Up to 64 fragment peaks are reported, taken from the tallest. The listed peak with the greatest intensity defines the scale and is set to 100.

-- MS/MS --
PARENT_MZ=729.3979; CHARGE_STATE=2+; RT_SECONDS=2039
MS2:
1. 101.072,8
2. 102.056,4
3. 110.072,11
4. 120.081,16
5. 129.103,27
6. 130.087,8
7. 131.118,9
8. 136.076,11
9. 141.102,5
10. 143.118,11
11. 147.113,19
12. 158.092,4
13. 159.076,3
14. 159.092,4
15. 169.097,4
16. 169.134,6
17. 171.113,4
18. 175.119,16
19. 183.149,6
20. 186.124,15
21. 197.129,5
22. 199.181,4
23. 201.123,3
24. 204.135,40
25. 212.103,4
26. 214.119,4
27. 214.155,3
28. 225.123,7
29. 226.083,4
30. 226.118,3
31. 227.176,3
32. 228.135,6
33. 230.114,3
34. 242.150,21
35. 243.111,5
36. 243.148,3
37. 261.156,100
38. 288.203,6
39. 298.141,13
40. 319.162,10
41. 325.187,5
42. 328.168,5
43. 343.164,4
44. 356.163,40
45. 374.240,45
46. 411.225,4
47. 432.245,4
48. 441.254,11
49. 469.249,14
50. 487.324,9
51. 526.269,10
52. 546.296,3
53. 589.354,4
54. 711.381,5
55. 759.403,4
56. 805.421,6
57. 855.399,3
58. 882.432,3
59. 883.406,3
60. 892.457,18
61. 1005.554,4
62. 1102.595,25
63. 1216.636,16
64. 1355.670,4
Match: IQNPISSELAVMR
Estimated confidence: fairly confident
PTMs: none
Chemical formula: C62H108N18O20S
Precursor mass error: +7.2 ppm
Intensity explained: 19%
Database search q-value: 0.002
What each peak is: 101.072 is Imm-Q, 102.056 is Imm-E, 158.092 is y1-NH3, 175.119 is y1, 214.155 is a2, 225.123 is b2-NH3, 242.150 is b2, 589.354 is y5, 805.421 is y7, 892.457 is y8, 1102.595 is y10, 1216.636 is y11

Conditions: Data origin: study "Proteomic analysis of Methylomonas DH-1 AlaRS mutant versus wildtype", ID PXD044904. Source organism: Methylomonas sp. Sample details: strain: DH-1; material: cells; medium: nitrate mineral salts medium with 20% methane. Protein cleavage by trypsin. Fragmentation by HCD; spectra measured on Q Exactive Plus.